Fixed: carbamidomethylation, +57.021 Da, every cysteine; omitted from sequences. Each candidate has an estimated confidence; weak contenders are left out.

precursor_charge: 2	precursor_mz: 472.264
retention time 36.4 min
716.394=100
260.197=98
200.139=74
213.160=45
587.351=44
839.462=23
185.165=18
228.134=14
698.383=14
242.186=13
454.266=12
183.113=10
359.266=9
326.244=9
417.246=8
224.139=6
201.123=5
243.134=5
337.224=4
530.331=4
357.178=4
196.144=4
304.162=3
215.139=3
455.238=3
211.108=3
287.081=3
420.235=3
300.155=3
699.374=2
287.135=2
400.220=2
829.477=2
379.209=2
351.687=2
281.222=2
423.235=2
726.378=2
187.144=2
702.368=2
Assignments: [(200.139, "a_2"), (211.108, "b_2-NH3"), (215.139, "int IE-CO"), (228.134, "b_2"), (243.134, "int IE"), (287.135, "y_2-NH3"), (300.155, "int IEG"), (304.162, "y_2"), (357.178, "b_3"), (400.220, "y_3-NH3"), (417.246, "y_3"), (530.331, "y_4"), (587.351, "y_5"), (698.383, "y_6-H2O"), (699.374, "y_6-NH3"), (716.394, "y_6"), (829.477, "y_7")]
Likeliest peptide: NIEGLLER (prob. 99%)
Modifications: none
Formula: C40H70N12O14
Monoisotopic mass: 942.5134 Da
Explained intensity: 51%
Bonds covered: 6 of 7
From protein: Synaptobrevin homolog YKT6 (CTHT_0032860, G0S5G3)
Organism: Chaetomium thermophilum
Observed mass: 942.513 Da

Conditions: The sample was prepared from Thermochaetoides thermophila. Conditions of this sample: material: purified mitochondrial complex I. Digested with trypsin. Spectra were recorded on Orbitrap Fusion Lumos using HCD fragmentation.